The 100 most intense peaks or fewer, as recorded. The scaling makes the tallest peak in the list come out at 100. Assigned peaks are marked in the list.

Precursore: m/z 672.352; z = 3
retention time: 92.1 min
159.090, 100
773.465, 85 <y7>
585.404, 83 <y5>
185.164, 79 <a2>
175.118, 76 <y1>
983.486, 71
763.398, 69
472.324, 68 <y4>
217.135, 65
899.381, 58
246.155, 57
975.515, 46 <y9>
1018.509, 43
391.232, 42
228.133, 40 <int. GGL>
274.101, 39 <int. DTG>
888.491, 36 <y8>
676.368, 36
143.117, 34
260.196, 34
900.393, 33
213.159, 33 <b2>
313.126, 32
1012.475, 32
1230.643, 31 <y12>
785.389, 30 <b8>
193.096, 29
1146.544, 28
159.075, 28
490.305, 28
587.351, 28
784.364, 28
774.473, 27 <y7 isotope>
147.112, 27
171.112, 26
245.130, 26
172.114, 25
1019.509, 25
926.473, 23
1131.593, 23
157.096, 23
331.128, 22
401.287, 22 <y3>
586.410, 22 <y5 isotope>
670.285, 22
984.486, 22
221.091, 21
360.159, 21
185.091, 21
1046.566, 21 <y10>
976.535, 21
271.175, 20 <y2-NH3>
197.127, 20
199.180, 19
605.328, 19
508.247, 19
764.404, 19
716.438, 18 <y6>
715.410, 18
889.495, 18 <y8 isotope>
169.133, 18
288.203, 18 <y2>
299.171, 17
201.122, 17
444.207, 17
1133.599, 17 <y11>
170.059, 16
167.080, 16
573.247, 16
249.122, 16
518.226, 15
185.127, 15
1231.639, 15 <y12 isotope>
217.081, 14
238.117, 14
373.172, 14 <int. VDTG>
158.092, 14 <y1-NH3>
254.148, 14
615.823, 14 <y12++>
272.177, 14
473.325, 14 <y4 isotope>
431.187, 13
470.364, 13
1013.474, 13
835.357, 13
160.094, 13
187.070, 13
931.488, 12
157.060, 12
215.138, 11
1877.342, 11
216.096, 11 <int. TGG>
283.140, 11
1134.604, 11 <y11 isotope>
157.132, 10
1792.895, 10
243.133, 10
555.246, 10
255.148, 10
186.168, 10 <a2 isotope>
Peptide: LVDTGGLEPSASDGMLALIR (confidence 0.99)
Mods: none; Cleavages seen: 13 of 19; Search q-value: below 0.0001; Protein: GTPase Der (der, A0A0K2GJ36); Taxon: Nitrospira moscoviensis; Observed mass: 2014.034 Da; Residues the ladder does not order: L1-V2, D3-E8

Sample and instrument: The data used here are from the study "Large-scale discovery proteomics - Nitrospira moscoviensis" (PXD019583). Derived from Nitrospira moscoviensis. The sample: run type: fraction series; strain: M-1; genome: NZ_CP011801.1; material: cells; medium: NOB mineral salts medium with nitrite; setting: membrane bioreactor, steady state; extract: soluble protein fraction, high pH reversed-phase fractionated; fraction: high pH fraction 6. Cleaved with trypsin. The data come from Q Exactive.